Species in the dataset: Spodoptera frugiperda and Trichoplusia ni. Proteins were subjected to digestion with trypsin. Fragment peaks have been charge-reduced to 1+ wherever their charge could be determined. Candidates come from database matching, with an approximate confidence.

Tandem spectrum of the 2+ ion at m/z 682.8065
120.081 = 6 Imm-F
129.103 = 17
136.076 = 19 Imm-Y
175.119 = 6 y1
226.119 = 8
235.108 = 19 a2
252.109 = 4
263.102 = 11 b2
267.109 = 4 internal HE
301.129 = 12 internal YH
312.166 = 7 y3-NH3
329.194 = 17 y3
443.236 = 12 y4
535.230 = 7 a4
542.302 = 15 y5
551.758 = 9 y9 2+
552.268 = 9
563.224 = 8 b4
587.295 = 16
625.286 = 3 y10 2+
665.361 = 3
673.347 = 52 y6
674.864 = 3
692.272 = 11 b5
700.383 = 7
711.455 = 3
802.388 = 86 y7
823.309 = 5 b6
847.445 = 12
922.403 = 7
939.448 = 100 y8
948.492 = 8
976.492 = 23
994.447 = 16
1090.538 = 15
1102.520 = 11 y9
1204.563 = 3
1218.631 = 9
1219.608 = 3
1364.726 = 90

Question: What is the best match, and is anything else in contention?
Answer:
- DFYHEMVNPGR | almost certain

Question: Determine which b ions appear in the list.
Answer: b2, b4, b5 and b6.

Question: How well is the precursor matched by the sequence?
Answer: The expected m/z is 682.8062, making the error +0.4 ppm.

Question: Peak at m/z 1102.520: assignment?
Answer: What appears at m/z 1102.520 is y9, namely the last 9 residues (YHEMVNPGR), charge 1+.

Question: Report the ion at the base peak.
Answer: The peak at m/z 939.448 is the ion y8, which here means the last 8 residues (HEMVNPGR), charge 1+.